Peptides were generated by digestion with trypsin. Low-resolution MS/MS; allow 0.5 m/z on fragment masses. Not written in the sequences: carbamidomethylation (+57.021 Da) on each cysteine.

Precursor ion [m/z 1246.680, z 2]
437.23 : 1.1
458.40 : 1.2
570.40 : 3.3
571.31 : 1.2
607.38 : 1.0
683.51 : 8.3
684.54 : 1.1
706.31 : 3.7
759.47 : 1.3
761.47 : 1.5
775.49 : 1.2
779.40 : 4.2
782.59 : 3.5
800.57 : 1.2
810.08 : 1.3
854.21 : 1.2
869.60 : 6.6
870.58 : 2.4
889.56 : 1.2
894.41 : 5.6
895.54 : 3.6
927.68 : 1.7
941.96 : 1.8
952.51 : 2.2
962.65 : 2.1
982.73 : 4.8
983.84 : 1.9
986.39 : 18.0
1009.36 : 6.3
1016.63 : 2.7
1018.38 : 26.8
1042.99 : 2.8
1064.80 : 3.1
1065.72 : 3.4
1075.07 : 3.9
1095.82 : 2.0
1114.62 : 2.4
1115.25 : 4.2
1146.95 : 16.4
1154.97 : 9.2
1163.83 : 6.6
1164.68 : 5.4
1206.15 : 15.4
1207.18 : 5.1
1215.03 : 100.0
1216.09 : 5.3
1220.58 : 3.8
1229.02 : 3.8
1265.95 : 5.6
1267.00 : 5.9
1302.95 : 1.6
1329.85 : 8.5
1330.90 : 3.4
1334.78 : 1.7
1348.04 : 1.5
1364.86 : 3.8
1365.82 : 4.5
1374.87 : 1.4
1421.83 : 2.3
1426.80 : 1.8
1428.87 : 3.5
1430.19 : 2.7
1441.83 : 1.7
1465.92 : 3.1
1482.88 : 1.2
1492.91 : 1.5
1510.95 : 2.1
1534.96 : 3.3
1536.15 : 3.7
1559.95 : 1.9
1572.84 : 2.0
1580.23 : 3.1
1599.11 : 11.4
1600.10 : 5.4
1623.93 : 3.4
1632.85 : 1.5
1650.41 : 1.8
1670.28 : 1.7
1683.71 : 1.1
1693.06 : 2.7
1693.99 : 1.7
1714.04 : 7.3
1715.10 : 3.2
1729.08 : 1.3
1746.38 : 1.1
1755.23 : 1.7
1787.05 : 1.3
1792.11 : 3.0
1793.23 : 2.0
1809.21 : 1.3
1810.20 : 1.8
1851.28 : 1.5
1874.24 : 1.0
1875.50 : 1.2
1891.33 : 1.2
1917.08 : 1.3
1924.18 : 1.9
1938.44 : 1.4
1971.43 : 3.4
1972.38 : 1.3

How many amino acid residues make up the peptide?
Its length is 24 residues.

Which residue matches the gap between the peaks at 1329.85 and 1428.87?
With a residue mass of 99.07, valine (V) matches the gap of 99.02.

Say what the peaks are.
570.40 is y5, 683.51 is y6, 782.59 is y7, 869.60 is y8, 982.73 is y9, 1095.82 is y10, 1329.85 is y12, 1428.87 is y13, 1599.11 is y15, 1714.04 is y16, 1018.38 is y19++, 1146.95 is y22++, 779.40 is b8, 894.41 is b9, 1163.83 is b12, 1510.95 is b15, 1623.93 is b16, 1065.72 is y20-H2O++, 1693.06 is b17-H2O, 1792.11 is b18-H2O, 571.31 is y5 iso1, 684.54 is y6 iso1, 870.58 is y8 iso1, 895.54 is b9 iso1, 983.84 is y9 iso1, 1164.68 is b12 iso1, 1330.90 is y12 iso1, 1600.10 is y15 iso1, 1693.99 is b17-H2O iso1, 1715.10 is y16 iso1, 1793.23 is b18-H2O iso1

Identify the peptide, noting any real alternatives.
{"TVGSLPSHDGLVSM[Oxidation]LLSVLQAPVR": "99%"}

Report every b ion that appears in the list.
b8, b9, b12, b15 and b16.

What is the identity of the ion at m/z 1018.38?
m/z 1018.38 is labelled y19++, which refers to the last 19 residues (PSHDGLVSMLLSVLQAPVR), charge 2+.

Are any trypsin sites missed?
Missed sites: 0.

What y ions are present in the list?
y5, y6, y7, y8, y9, y10, y12, y13, y15, y16, y19 and y22.